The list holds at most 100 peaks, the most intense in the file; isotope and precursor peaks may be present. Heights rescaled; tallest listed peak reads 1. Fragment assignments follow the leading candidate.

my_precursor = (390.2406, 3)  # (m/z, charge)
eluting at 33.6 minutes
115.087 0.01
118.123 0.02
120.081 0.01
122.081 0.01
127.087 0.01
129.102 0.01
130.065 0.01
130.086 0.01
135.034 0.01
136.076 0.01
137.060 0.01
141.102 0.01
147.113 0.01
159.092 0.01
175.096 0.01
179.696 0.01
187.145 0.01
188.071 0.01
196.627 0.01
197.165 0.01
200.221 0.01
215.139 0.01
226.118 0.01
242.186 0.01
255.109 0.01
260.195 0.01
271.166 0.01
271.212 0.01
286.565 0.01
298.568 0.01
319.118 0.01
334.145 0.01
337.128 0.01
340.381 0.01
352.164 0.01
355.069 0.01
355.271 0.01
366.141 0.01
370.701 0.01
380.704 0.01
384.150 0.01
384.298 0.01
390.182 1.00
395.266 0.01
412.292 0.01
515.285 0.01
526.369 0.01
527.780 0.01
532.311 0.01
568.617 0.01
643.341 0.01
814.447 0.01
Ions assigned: 129.102 [y(1)-18], 130.086 [y(1)-17], 147.113 [y(1)], 242.186 [b(2)], 260.195 [y(2)], 355.271 [b(3)], 370.701 [y(7)-17^2], 384.298 [a(4)], 395.266 [b(4)-17], 412.292 [b(4)], 515.285 [y(5)-17], 532.311 [y(5)], 643.341 [y(6)-17], 814.447 [y(8)]
Putative peptide: KILGPQGNTIK
Estimated confidence: high
Other contenders: none found
Modifications: none
Error: +2.1 ppm
Cleavages seen: 6 of 10
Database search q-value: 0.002
Protein: KH domain-containing, RNA-binding, signal transduction-associated protein 1 (KHDRBS1, Q07666)
Location: 175-185
Order not shown by the fragments: K1-I2, P5-Q6, G7-T9

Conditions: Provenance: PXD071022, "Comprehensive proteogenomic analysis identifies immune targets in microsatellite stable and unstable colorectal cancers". organism=Homo sapiens. Sample details: material: primary tumor tissue (sigmoid colon); clinical group: colon adenocarcinoma; extract: HLA class I peptides (W6/32 immunoprecipitation). Undigested sample; no protease applied. For these measurements the instrument was Orbitrap Ascend.